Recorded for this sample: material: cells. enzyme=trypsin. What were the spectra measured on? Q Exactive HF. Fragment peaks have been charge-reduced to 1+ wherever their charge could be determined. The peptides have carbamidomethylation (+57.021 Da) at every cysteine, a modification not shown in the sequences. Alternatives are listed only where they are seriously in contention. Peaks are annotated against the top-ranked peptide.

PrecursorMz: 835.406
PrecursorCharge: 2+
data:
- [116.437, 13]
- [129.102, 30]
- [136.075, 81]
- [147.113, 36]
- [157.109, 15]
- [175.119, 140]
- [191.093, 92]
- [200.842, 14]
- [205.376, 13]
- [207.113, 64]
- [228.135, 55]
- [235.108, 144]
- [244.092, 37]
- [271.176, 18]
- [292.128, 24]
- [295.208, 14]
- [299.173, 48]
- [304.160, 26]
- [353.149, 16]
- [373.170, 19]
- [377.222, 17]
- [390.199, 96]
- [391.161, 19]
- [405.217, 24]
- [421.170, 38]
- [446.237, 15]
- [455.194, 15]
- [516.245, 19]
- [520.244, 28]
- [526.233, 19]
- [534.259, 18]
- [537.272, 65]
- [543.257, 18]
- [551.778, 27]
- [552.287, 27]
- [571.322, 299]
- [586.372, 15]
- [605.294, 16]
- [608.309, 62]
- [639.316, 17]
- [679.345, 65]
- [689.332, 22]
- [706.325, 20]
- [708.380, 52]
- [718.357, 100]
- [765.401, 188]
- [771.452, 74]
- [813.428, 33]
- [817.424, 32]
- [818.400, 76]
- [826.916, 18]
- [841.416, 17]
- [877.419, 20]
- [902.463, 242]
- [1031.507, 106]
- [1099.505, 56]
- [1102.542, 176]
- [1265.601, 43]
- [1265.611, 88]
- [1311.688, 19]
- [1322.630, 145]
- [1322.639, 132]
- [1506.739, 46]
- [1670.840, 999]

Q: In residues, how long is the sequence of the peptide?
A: Its length is 15 residues.

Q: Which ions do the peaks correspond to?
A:
- 175.119: y1 +R
- 304.160: y2 +E
- 571.322: y5 +PAV
- 708.380: y6 +H
- 765.401: y7 +G
- 902.463: y8 +H
- 1031.507: y9 +E
- 1102.542: y10 +A
- 551.778: y10(2+)
- 1265.601: y11 +Y
- 1322.630: y12 +G
- 718.357: y13(2+) +I
- 1506.739: y14 +A
- 235.108: b2 +YA
- 405.217: b4 +IG
- 639.316: b6 +YA
- 1099.505: b10
- 157.109: y1-18
- 543.257: y10-17(2+)
- 207.113: a2
- 377.222: a4
- 292.128: internal GYA
- 421.170: internal GYAE
- 136.075: imm Y

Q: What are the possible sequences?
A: YAIGYAEHGHPAVER
ID confidence: confident, 99%

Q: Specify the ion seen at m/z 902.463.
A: Peak m/z 902.463 -> y8: the last 8 residues (HGHPAVER), charge 1+.

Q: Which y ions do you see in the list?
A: y1, y2, y5, y6, y7, y8, y9, y10, y11, y12, y13 and y14.

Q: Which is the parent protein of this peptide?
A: Gamma-glutamyltranspeptidase (ggt1, A0ABY3YVH6), residues 133 to 147.